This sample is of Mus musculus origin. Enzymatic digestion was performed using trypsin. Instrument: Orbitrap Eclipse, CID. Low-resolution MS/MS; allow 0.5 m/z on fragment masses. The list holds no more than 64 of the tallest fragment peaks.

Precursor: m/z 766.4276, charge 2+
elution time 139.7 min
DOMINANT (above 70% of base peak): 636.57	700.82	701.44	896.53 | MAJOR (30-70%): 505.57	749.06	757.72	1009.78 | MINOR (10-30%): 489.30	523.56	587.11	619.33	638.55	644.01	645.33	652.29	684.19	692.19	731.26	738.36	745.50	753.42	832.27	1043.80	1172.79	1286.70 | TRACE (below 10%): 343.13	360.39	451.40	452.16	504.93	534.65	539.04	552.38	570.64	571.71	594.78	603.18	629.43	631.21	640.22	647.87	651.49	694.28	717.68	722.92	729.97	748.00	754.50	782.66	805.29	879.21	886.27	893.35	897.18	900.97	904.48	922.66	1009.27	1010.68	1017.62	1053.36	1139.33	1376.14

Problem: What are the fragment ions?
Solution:
mz,ion
360.39,y3
489.30,b2
505.57,y4-H2O
523.56,y4
636.57,y5 or b3
757.72,precursor-H2O 2+
782.66,y6-NH3
896.53,y7
1009.78,b6
1010.68,b6 isotope
1043.80,y8
1172.79,b7
1286.70,b8

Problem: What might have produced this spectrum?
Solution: {"(+304.21)-IAFPYLYNNL": "99%"}

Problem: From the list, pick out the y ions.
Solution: y3, y4, y7 and y8.

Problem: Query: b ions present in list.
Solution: b2, b6, b7 and b8.

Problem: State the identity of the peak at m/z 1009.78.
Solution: m/z: 1009.78 | Ion: b6 | Description: the first 6 residues (IAFPYL), charge 1+